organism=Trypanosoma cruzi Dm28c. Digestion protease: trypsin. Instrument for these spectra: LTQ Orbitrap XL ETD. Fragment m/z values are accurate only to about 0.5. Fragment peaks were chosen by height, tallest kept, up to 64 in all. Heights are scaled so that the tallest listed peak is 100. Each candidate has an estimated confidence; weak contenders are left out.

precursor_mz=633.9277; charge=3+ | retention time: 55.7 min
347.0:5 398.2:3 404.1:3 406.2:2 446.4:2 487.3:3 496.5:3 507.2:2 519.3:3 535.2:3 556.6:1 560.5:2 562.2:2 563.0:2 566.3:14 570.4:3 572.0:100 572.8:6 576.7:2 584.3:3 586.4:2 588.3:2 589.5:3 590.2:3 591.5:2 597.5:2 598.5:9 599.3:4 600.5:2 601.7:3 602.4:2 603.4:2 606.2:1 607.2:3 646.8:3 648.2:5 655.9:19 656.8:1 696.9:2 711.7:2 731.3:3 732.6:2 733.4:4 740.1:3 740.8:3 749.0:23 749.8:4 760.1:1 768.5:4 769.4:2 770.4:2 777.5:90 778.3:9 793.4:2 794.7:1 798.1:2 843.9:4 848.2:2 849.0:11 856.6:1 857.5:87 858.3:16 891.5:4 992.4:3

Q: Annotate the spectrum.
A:
mz,ion
347.0,b3
398.2,y4
404.1,b4
566.3,y5-H2O
570.4,y9(2+)
572.0,y14(3+)
584.3,y5
590.2,b5
598.5,y10(2+)
655.9,y11(2+)
731.3,y6
749.0,y12(2+)
777.5,y13(2+)
849.0,b14(2+) or y14-NH3(2+)
857.5,y14(2+)
891.5,y7
992.4,y8

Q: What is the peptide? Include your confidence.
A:
1. GEC[Carbamidomethyl]GWNGFTC[Carbamidomethyl]FWGHGK	0.99

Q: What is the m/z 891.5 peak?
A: For m/z 891.5, the assignment is y7: the last 7 residues (CFWGHGK), charge 1+.

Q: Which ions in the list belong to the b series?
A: b3, b4 and b5.

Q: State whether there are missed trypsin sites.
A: It has none.

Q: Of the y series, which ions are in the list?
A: y4, y5, y6, y7, y8, y9, y10, y11, y12, y13 and y14.